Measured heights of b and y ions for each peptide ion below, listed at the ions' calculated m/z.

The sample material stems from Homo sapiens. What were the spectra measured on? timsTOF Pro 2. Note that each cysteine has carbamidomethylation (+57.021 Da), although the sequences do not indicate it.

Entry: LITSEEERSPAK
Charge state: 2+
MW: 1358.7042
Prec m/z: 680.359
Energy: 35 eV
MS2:
1) 315.203: 57% [y3]
2) 328.223: 99% [b3]
3) 402.235: 67% [y4]
4) 558.336: 34% [y5]
5) 687.378: 67% [y6]
6) 816.421: 42% [y7]
7) 945.464: 32% [y8]
8) 1032.496: 44% [y9]
9) 1045.516: 72% [b9]
10) 1133.543: 100% [y10]
//

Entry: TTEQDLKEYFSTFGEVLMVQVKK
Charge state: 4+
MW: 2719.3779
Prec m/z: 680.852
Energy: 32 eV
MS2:
1) 203.103: 69% [b2]
2) 374.276: 86% [y3]
3) 423.267: 92% [y7(2+)]
4) 472.802: 57% [y8(2+)]
5) 473.230: 13% [b8(2+)]
6) 502.335: 35% [y4]
7) 565.834: 75% [y10(2+)]
8) 575.231: 57% [b5]
9) 601.403: 25% [y5]
10) 628.296: 78% [b10(2+)]
11) 639.368: 65% [y11(2+)]
12) 671.812: 36% [b11(2+)]
13) 688.315: 35% [b6]
14) 689.892: 38% [y12(2+)]
15) 722.336: 76% [b12(2+)]
16) 732.444: 100% [y6]
17) 733.408: 29% [y13(2+)]
18) 806.942: 34% [y14(2+)]
19) 824.380: 56% [b14(2+)]
20) 845.528: 59% [y7]
21) 888.474: 47% [y15(2+)]
22) 944.596: 45% [y8]
23) 945.452: 20% [b8]
24) 952.995: 27% [y16(2+)]
25) 1073.584: 31% [y18(2+)]
26) 1073.639: 43% [y9]
27) 1108.516: 37% [b9]
28) 1130.660: 45% [y10]
29) 1131.098: 50% [y19(2+)]
30) 1255.584: 14% [b10]
31) 1277.729: 28% [y11]
32) 1342.616: 43% [b11]
33) 1443.664: 25% [b12]
//

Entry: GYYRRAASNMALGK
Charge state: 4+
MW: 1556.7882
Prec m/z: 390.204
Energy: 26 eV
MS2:
1) 317.218: 52% [y3]
2) 388.255: 65% [y4]
3) 520.257: 100% [b9(2+)]
4) 540.257: 48% [b4]
5) 1039.507: 29% [b9]
//